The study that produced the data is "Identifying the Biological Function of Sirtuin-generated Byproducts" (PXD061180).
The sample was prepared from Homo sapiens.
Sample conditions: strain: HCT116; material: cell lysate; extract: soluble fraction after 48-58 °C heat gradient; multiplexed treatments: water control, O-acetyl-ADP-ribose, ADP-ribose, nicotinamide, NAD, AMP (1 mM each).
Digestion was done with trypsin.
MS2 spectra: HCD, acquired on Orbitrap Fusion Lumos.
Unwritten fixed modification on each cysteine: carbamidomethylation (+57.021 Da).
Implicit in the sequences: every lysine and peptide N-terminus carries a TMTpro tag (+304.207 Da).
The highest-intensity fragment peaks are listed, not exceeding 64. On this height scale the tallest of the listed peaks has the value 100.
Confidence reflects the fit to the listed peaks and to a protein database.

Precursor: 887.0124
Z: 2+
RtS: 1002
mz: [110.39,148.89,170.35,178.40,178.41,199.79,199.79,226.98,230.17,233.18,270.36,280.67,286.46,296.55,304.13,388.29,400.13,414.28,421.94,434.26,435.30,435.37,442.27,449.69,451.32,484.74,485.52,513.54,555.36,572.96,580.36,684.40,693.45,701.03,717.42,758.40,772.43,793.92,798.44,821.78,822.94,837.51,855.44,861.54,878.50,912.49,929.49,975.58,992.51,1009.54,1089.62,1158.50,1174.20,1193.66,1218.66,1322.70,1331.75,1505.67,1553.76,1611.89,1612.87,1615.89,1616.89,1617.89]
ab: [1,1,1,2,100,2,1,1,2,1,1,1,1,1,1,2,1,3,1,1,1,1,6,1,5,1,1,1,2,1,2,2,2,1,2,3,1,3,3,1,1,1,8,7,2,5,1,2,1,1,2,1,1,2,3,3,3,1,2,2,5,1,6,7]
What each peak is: 451.32 y1 +K, 580.36 y2 +E, 693.45 y3 +L, 861.54 y5 +PA, 975.58 y6 +N, 1089.62 y7 +N, 1218.66 y8 +E, 1331.75 y9 +L, 442.27 b1 +H, 555.36 b2 +L, 684.40 b3 +E, 798.44 b4 +N, 912.49 b5 +N, 1009.54 b6 +P, 1193.66 b8 +AL, 1322.70 b9 +E, 992.51 b6-NH3, 414.28 a1, 878.50 precursor-NH3++
Candidates:
  HLENNPALEK	0.99
Mods: only the fixed ones; Molecular formula: C66[13C]14H131N17[15N]4O23; Calculated monoisotopic mass: 1772.0078 Da; Precursor mass error: +1.4 ppm; Matched intensity: 24%; Residues the ladder does not order: none